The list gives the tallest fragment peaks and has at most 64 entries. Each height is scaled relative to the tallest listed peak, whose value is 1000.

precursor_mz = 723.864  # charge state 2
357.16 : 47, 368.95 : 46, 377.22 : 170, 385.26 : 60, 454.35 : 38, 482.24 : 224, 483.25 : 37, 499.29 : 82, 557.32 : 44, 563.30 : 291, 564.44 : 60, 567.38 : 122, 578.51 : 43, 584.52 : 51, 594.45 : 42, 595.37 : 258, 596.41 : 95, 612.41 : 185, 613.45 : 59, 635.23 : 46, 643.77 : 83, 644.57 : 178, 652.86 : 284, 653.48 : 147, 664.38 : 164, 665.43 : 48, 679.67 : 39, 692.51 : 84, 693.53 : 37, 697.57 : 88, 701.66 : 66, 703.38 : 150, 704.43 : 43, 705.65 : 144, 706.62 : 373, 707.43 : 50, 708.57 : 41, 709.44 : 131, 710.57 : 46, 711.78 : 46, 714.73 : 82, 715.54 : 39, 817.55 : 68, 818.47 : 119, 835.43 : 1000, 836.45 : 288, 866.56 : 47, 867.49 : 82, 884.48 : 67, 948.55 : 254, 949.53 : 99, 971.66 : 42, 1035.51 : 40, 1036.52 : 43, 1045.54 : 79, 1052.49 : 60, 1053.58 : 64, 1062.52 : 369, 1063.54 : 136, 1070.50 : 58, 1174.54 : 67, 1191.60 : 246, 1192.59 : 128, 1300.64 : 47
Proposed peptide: AAIENLNGTWTEK (99%)
Modified residues: none; Formula: C63H99N17O22; Monoisotopic mass: 1445.7151 Da; Explained intensity: 75%; Bonds covered: 9 of 12; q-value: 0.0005; Neutral mass: 1445.713 Da; Stretches of unproven order: N7-G8, T11-E12
Identified fragments: a4 at 357.16; y3 at 377.22; b4 at 385.26; b5-17 at 482.24; b5-17 iso1 at 483.25; b5 at 499.29; y4 at 563.30; y4 iso1 at 564.44; b6-18 at 594.45; b6-17 at 595.37; b6-17 iso1 at 596.41; b6 at 612.41; b6 iso1 at 613.45; y11(2+) at 652.86; y5 at 664.38; y5 iso1 at 665.43; y6-18 at 703.38; b7-17 at 709.44; b7-17 iso1 at 710.57; precursor-18(2+) at 714.73; y7-18 at 817.55; y7-17 at 818.47; y7 at 835.43; y7 iso1 at 836.45; b9-18 at 866.56; b9-17 at 867.49; b9 at 884.48; y8 at 948.55; y8 iso1 at 949.53; y9-17 at 1045.54; b10-18 at 1052.49; b10-17 at 1053.58; y9 at 1062.52; y9 iso1 at 1063.54; b10 at 1070.50; y10-17 at 1174.54; y10 at 1191.60; y10 iso1 at 1192.59; b12 at 1300.64

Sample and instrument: The digesting enzyme was trypsin. Run on LTQ Orbitrap Velos, fragmented with CID. Fragment m/z values are accurate only to about 0.5.